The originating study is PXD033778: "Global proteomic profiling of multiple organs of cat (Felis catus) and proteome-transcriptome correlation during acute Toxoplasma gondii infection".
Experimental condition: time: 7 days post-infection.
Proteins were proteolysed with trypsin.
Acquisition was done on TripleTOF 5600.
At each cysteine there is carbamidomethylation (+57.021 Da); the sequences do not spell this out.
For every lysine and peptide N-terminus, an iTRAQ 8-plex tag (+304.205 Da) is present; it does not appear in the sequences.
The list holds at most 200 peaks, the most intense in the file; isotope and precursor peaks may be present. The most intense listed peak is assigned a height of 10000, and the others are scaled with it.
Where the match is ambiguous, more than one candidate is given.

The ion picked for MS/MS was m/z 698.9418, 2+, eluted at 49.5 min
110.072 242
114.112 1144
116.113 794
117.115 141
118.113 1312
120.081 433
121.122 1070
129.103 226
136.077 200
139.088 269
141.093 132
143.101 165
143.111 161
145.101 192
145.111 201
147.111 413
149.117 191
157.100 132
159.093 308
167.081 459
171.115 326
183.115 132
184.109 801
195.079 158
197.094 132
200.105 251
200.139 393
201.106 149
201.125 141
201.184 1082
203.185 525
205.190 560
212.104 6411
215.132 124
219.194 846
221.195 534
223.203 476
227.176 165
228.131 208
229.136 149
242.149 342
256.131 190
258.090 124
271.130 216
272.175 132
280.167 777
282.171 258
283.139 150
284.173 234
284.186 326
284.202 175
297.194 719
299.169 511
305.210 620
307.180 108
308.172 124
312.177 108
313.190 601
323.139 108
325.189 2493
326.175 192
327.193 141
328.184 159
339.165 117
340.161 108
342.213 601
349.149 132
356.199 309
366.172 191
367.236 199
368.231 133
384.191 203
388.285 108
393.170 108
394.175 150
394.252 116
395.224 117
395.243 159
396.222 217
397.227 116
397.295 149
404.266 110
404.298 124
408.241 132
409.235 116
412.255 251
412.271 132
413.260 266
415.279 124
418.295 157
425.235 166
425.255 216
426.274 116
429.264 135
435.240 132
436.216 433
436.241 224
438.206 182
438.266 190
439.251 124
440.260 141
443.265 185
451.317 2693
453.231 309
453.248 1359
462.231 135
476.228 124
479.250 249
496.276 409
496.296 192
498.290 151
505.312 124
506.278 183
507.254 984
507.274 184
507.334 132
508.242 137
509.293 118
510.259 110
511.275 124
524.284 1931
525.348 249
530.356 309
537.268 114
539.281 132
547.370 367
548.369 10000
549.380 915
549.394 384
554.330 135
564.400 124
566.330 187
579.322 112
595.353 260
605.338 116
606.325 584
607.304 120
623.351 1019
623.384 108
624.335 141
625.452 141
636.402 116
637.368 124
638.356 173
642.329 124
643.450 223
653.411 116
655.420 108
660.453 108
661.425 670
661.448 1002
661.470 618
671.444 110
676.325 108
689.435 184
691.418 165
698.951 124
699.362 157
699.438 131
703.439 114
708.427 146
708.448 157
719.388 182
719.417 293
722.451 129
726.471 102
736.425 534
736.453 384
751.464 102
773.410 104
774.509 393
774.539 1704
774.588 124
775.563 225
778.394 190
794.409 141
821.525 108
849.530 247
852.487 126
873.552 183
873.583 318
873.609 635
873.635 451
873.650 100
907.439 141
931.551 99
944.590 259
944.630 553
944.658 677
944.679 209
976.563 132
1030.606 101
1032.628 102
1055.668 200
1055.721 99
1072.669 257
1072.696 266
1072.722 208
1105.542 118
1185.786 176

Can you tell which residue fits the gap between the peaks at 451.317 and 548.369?
The residue matching the gap of 97.052 is proline (P), residue mass 97.053.

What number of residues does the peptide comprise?
The peptide has 7 residues.

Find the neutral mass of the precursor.
1395.869 Da [(m/z − 1.00728) × 2].

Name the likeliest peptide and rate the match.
{"FGNILPK": 0.95}

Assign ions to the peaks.
114.11 tag reporter
116.11 tag reporter
117.12 tag reporter
118.11 tag reporter
121.12 tag reporter
305.21 tag ion
451.32 y1
509.29 b2
530.36 y2-H2O
548.37 y2
595.35 a3
605.34 b3-H2O
606.33 b3-NH3
623.35 b3
661.45 y3
719.39 b4-NH3
736.43 b4
774.54 y4
849.53 b5